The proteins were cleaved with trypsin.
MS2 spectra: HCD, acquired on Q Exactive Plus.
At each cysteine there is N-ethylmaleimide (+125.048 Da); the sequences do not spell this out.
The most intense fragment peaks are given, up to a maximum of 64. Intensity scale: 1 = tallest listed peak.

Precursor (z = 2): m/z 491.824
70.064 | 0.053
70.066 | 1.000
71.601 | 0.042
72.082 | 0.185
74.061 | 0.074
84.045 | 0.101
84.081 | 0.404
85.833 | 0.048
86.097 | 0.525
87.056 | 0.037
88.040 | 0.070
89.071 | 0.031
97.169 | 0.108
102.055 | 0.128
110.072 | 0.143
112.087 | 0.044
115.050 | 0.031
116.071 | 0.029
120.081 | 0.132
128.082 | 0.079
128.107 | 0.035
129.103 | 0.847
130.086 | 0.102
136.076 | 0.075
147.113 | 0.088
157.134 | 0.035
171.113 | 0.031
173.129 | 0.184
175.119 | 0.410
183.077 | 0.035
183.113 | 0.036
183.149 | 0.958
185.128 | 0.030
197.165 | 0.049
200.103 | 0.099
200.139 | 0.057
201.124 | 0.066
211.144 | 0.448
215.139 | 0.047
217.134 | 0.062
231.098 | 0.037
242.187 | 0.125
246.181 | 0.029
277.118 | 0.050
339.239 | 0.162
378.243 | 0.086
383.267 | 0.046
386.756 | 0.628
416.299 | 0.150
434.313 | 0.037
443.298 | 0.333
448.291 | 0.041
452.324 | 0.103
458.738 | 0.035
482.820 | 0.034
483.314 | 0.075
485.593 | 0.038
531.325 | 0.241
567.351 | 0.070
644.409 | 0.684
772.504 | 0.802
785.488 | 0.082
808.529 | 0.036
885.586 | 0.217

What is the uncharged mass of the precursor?
That works out to 981.633 Da: (m/z − 1.00728) × 2.

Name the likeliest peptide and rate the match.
{"PLKLDIKR": 0.99}

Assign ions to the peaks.
| m/z | ion |
|---|---|
| 70.066 | immonium P |
| 84.081 | immonium K-NH3 |
| 86.097 | immonium L/I |
| 88.040 | immonium D |
| 112.087 | immonium R-NH3 |
| 175.119 | y1 |
| 183.149 | a2 |
| 211.144 | b2 |
| 242.187 | int. LK |
| 339.239 | b3 |
| 378.243 | y6-NH3 2+ |
| 386.756 | y6 2+ |
| 416.299 | y3 |
| 434.313 | b4-H2O |
| 443.298 | y7 2+ |
| 452.324 | b4 |
| 482.820 | precursor-H2O 2+ |
| 483.314 | precursor-NH3 2+ |
| 531.325 | y4 |
| 567.351 | b5 |
| 644.409 | y5 |
| 772.504 | y6 |
| 808.529 | b7 |
| 885.586 | y7 |

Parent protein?
Coatomer subunit beta' (beta'COP, O62621), residues 2 to 9.

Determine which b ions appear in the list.
b2, b3, b4, b5 and b7.

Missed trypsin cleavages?
2, on the C-terminal side of K3 and K7.

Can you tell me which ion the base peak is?
The peak at m/z 70.066 belongs to immonium P, i.e. the immonium ion of proline.